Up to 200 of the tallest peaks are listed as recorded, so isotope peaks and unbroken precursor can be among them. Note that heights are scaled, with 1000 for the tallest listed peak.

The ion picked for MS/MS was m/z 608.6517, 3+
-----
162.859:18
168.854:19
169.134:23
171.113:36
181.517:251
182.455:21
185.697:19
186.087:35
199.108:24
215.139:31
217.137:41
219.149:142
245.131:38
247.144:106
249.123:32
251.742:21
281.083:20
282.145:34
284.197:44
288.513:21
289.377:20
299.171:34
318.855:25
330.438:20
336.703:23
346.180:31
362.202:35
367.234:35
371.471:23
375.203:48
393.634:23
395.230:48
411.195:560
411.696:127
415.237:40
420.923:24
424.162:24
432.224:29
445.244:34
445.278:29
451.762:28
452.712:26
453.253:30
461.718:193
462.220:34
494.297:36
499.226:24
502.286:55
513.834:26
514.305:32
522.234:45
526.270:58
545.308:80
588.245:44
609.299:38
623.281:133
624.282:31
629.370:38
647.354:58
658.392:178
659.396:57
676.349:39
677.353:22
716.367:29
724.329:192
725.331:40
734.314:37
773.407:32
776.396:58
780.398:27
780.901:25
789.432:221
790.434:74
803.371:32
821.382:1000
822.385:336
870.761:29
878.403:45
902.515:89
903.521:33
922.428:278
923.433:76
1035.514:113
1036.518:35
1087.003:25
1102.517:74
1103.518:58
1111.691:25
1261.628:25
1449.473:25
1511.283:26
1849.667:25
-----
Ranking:
1) VFQGLLMITPTTC[Carbamidomethyl]QSK, probability 0.99
Modifications: carbamidomethylation on C13 | Molecular formula: C80H134N20O24S2 | Monoisotopic mass: 1822.9321 Da | Bond coverage: 12 of 15 | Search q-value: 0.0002 | Source protein: AAA+ ATPase domain-containing protein (CHLRE_14g627576v5, A0A2K3CYE9) | Species: Chlamydomonas reinhardtii | Precursor neutral mass: 1822.933 Da | Residues whose order the peaks leave open: V1-F2, Q14-K16
Ions assigned:
171.113 → internal GL
186.087 → internal QG
199.108 → internal TP
215.139 → internal IT
217.137 → internal LM-CO
219.149 → a2
245.131 → internal LM
247.144 → b2
284.197 → internal GLL
299.171 → internal QGL
346.180 → internal MIT
362.202 → y3
375.203 → b3
411.195 → y7(2+)
411.696 → y7(2+) 13C
415.237 → internal GLLM
432.224 → b4
452.712 → y8-H2O(2+)
461.718 → y8(2+)
462.220 → y8(2+) 13C
522.234 → y4
545.308 → b5
588.245 → internal PTTC[Carbamidomethyl]Q
623.281 → y5
624.282 → y5 13C
658.392 → b6
659.396 → b6 13C
716.367 → y13-H2O(2+)
724.329 → y6
725.331 → y6 13C
780.398 → y14-H2O(2+)
780.901 → y14-H2O(2+) 13C
789.432 → b7
790.434 → b7 13C
803.371 → y7-H2O
821.382 → y7
822.385 → y7 13C
902.515 → b8
903.521 → b8 13C
922.428 → y8
923.433 → y8 13C
1035.514 → y9
1036.518 → y9 13C
1261.628 → y11-H2O

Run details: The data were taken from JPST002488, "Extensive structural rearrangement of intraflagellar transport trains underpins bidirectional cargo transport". The sample is from Chlamydomonas reinhardtii. Sample details: strain: CC-4422 (dhc1b-3, mt+); genotype: dhc1b-3 temperature-sensitive dynein-2 heavy chain mutant; material: cilia; treatment: 34 °C for 10 hours, in situ DSSO cross-linking; medium: Tris-acetate-phosphate (TAP); extract: DSSO cross-linked peptides, size exclusion chromatography fraction; fraction: SEC C4. Enzyme: trypsin. The instrument used was Orbitrap Eclipse.